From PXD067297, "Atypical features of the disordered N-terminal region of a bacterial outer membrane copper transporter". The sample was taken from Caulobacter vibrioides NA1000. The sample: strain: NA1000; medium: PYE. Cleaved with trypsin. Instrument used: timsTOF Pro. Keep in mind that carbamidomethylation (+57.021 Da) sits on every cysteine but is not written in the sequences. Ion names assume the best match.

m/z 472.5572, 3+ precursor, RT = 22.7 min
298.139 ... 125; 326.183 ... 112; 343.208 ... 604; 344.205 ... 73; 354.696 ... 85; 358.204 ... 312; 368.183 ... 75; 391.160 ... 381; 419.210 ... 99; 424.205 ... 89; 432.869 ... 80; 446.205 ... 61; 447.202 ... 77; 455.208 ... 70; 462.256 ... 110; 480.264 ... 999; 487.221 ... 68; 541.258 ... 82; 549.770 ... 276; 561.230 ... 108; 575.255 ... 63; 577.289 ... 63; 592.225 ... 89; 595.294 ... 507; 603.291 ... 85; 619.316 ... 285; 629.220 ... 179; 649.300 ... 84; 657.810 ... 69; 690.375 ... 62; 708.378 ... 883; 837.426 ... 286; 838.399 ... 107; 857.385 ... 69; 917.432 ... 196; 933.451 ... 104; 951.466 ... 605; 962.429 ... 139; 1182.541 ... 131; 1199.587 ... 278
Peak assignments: y3 +PAR (343.208); y4 +H (480.264); y5 +D (595.294); y6 +L (708.378); y6(2+) (354.696); y7 +E (837.426); y7(2+) (419.210); y8 +N (951.466); y9(2+) +F (549.770); y10 +T (1199.587); y11(2+) +D (657.810); y3-NH3 (326.183); y4-H2O (462.256); y5-H2O (577.289); y6-H2O (690.375); y8-H2O (933.451); y9-NH3(2+) (541.258); y10-NH3 (1182.541); y11-NH3(2+) (649.300); b5-H2O (561.230); internal-FNE (391.160)
Putative IDs:
1. TDTFNELDHPAR - confident, 99%
Elemental formula: C60H90N18O22 | Share of listed intensity explained: 73% | Cleavages seen: 9 of 11 | Protein match: Serine-pyruvate aminotransferase (CCNA_02687, A0A0H3CB84) | Taxon: Caulobacter vibrioides | Measured neutral mass: 1414.650 Da | Peptide ends: one end was not made by the enzyme | Residues whose order the peaks leave open: P10-R12